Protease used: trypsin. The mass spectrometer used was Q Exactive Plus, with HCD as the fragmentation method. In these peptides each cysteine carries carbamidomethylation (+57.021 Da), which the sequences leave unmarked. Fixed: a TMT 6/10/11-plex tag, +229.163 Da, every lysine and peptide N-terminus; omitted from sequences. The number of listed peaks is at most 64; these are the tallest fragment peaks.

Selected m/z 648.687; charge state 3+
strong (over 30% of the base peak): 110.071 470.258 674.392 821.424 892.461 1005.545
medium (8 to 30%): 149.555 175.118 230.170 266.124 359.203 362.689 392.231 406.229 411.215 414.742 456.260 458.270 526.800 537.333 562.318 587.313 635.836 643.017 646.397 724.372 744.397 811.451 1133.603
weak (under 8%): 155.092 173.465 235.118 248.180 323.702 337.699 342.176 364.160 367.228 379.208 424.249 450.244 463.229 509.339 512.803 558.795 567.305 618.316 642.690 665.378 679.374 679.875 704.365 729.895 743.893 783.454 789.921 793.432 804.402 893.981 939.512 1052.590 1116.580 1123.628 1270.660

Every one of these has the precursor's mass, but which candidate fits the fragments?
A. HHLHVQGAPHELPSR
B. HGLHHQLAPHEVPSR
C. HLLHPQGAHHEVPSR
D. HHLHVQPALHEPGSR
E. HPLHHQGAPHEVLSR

Option: B; peptide: HGLHHQLAPHEVPSR. Matching b and y ions: 4 for A, 31 for B, 10 for C, 2 for D and 2 for E.

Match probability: 0.99
Fragment annotation: 110.07 immonium H, 175.12 y1, 230.17 tag ion, 235.12 int. PH, 266.12 int. HQ, 337.70 b4^2+, 342.18 y3-NH3, 359.20 y3, 362.69 y6^2+, 364.16 int. PHE, 367.23 b1, 379.21 int. HQL, 406.23 b5^2+, 411.22 y7^2+, 424.25 b2, 450.24 int. HQLA, 458.27 y4, 463.23 int. PHEV, 470.26 b6^2+, 509.34 a3, 526.80 b7^2+, 537.33 b3, 558.80 y10-NH3^2+, 562.32 b8^2+, 567.31 y10^2+, 587.31 y5, 635.84 y11^2+, 642.69 precursor-H2O^3+, 643.02 precursor-NH3^3+, 646.40 a4, 674.39 b4, 679.37 b10^2+, 679.88 b10^2+ isotope, 704.37 y12^2+, 724.37 y6, 743.89 b11^2+, 744.40 b11^2+ isotope, 783.45 a5, 793.43 b12^2+, 804.40 y7-NH3, 811.45 b5, 821.42 y7, 892.46 y8, 939.51 b6, 1005.55 y9, 1052.59 b7, 1116.58 y10-NH3, 1123.63 b8, 1133.60 y10, 1270.66 y11